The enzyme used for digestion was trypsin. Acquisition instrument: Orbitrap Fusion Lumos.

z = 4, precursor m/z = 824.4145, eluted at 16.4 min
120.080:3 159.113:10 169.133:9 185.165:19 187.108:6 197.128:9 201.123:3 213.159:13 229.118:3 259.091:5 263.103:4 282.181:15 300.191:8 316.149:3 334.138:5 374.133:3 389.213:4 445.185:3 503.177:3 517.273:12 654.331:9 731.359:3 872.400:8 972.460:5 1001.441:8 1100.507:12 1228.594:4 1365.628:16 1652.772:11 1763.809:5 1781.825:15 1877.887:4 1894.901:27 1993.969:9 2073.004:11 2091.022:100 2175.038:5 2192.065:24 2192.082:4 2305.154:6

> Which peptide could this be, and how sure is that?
{"VLSVEEFDALTPVIESSLHQVESMHGAGNAK": "almost certain"}

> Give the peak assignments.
{"120.080": "imm. F", "159.113": "int. SV-28", "169.133": "int. PV-28", "185.165": "a2", "187.108": "int. SV", "197.128": "int. PV", "201.123": "y2-17", "213.159": "b2", "229.118": "int. VE", "259.091": "int. EE", "263.103": "int. FD", "282.181": "b3-18", "300.191": "b3", "316.149": "int. SVE", "334.138": "int. FDA", "389.213": "y4", "517.273": "y6", "654.331": "y7", "731.359": "y21^3", "872.400": "y9", "972.460": "b9-18", "1001.441": "y10", "1100.507": "y11", "1365.628": "y13", "1652.772": "y16", "1763.809": "y17-18", "1781.825": "y17", "1877.887": "y18-17", "1894.901": "y18", "1993.969": "y19", "2073.004": "y20-18", "2091.022": "y20", "2175.038": "y21-17", "2192.082": "y21", "2305.154": "y22"}